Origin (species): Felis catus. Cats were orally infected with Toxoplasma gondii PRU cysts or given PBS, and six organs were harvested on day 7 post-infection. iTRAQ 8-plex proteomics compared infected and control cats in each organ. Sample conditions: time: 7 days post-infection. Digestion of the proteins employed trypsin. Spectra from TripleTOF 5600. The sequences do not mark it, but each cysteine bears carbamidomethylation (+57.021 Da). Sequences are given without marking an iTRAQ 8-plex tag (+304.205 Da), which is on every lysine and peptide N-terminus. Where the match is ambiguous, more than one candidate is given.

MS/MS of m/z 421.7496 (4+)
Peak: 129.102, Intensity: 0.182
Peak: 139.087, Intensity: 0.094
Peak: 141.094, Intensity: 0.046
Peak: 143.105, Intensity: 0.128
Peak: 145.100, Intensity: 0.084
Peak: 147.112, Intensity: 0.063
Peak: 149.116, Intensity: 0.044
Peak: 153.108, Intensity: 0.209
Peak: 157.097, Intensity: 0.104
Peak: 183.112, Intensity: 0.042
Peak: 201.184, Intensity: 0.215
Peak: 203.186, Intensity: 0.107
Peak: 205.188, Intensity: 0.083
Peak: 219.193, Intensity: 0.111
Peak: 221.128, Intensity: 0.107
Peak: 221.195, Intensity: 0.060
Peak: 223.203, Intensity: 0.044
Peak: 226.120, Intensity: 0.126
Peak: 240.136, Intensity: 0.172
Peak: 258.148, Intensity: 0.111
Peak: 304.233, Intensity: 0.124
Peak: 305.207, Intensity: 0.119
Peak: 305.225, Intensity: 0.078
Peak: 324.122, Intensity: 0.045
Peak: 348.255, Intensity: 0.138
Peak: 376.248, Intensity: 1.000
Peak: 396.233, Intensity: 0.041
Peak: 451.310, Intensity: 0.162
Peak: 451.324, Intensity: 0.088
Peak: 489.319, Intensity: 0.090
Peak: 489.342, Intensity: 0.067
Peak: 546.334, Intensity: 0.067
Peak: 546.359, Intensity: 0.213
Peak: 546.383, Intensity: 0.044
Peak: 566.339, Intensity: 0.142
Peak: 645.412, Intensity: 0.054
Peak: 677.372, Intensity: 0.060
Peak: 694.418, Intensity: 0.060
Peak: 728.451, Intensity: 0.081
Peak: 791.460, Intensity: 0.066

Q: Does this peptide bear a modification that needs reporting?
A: No.

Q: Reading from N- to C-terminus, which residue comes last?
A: Lysine, i.e. K.

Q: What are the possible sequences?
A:
* AIGVTFPQDK (0.99)

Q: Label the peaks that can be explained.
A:
376.25,b1
546.36,b3
129.10,int. GV-CO
240.14,int. GVT-H2O
566.34,y2
348.26,a1
226.12,int. PQ
258.15,int. GVT
157.10,int. GV
451.32,y1
728.45,b5-H2O
489.34,b2
791.46,y4
677.37,y3-NH3
645.41,b4
396.23,y4²⁺

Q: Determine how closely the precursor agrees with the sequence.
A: theoretical_mz=421.7527; error=-7.3 ppm.

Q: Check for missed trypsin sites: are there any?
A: No missed cleavages.

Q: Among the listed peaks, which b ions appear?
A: b1, b2, b3 and b4.

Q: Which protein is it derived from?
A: Trans-1,2-dihydrobenzene-1,2-diol dehydrogenase (BAX, A0ABI7Y8B6), residues 325 to 334.